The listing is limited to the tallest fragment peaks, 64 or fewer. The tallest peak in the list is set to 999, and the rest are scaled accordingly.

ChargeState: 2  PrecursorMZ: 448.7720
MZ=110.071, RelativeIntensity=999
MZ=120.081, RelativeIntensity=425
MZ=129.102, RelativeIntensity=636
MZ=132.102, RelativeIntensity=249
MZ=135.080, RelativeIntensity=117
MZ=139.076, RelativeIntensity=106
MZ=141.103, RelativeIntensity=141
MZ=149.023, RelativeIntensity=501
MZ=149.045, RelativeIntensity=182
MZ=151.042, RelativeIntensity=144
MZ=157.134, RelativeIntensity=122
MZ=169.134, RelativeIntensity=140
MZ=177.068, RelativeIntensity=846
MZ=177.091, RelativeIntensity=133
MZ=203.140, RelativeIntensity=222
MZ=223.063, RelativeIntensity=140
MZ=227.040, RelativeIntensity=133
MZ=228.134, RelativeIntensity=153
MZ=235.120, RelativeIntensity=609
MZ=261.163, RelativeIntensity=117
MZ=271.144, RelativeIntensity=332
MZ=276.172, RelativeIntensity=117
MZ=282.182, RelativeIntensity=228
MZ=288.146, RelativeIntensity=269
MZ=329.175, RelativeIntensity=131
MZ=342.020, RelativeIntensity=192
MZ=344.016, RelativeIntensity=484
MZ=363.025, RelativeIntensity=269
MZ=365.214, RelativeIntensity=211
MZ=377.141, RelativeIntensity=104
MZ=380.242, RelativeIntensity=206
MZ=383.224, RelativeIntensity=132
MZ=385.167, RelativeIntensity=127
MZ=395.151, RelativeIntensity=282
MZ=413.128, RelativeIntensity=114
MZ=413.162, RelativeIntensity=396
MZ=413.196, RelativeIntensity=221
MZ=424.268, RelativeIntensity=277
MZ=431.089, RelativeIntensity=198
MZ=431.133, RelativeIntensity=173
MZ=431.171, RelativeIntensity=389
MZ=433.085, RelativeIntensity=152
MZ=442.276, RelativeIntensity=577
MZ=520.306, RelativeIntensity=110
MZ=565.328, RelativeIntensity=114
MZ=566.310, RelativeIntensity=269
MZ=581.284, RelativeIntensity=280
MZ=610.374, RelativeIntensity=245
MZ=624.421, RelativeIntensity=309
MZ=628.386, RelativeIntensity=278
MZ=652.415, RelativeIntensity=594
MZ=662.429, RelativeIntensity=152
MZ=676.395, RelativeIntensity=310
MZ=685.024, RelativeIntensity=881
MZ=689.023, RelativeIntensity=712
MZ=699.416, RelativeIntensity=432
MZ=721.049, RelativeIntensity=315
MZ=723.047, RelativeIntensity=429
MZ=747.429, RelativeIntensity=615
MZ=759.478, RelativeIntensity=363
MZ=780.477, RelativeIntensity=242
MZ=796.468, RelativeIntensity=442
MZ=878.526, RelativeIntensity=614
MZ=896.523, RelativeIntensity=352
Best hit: HPALFKAI (very strong)
Mods: none; Precursor mass error: +1.6 ppm; Explained intensity: 27%; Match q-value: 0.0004; Observed mass: 895.529 Da; Stretches of unproven order: A3-F5
Peak labels: Imm-H at 110.071, Imm-F at 120.081, y1 at 132.102, y2 at 203.140, b2 at 235.120, int PAL at 282.182, b3-18 at 288.146, y7^2 at 380.242, b7^2 at 383.224, b5 at 566.310, int PALFKA at 628.386, y6 at 662.429, b6-18 at 676.395, b7-18 at 747.429, y7 at 759.478

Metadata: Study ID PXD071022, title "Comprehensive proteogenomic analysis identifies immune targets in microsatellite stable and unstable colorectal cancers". In terms of species, the sample is from Homo sapiens. HLA class I immunopeptidomics of primary colorectal tumours was combined with matched RNA-seq. The aim was to find tumour-associated and aberrantly expressed tumour-specific antigens, and to test whether microsatellite-stable tumours are antigen poor compared with microsatellite-unstable ones. Each tumour gave one immunoprecipitation, injected twice. The sample: material: primary tumor tissue (colon); clinical group: mucinous adenocarcinoma; extract: HLA class I peptides (W6/32 immunoprecipitation). Measurement was carried out with no protease digestion. Measured on Orbitrap Ascend.